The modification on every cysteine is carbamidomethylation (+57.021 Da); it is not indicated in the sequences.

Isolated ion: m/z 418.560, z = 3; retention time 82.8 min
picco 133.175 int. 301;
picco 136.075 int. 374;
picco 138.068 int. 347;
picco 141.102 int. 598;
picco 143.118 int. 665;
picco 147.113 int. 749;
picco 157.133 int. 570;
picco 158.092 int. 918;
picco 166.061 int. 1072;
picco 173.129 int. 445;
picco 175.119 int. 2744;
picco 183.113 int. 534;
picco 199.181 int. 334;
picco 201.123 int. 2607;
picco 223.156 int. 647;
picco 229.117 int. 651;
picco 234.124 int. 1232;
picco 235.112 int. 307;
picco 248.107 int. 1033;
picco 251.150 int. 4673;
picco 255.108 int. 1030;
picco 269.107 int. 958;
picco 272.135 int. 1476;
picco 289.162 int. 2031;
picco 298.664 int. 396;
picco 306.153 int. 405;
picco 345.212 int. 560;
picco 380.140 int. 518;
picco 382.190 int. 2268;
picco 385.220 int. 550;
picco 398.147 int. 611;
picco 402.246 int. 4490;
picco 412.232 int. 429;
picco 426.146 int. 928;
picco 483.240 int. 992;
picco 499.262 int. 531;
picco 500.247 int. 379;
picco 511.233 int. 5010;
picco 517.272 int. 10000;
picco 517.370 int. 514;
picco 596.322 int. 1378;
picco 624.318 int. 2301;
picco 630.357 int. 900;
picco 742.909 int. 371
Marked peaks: y1 +R at 175.119; y2 +N at 289.162; y3 +L at 402.246; y4 +D at 517.272; y5 +I at 630.357; b2 +LH at 251.150; b3 +M at 382.190; b4 +E at 511.233; b5 +L at 624.318; y1-NH3 at 158.092; y2-NH3 at 272.135; y3-NH3 at 385.220; y4-H2O at 499.262; y4-NH3 at 500.247; a2 at 223.156; a4 at 483.240; a5 at 596.322; internal ID-CO at 201.123; internal ID at 229.117; internal HM at 269.107; internal HME-H2O at 380.140; internal HME at 398.147
Rank 1: LHMELIDLNR
ID confidence: 99%
Next best: none in contention
Modified residues: none
Chemical formula: C54H92N16O16S
Calculated monoisotopic mass: 1252.6598 Da
Intensity explained: 78%
From protein: 4-hydroxy-tetrahydrodipicolinate synthase (dapA, Q1LPH2)
Protein positions: 234-243
Species: Cupriavidus metallidurans
Order taken from the database: L1-H2

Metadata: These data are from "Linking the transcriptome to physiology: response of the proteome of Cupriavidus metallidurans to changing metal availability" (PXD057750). Sample from Cupriavidus metallidurans CH34. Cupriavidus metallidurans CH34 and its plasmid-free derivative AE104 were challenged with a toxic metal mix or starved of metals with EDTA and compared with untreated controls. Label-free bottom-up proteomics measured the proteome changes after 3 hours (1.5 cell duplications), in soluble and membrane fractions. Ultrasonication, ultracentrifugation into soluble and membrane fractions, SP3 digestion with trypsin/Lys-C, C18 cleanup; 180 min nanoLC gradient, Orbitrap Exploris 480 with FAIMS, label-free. Protein cleavage by trypsin. Instrument used: Orbitrap Exploris 480. Fragmentation used: HCD.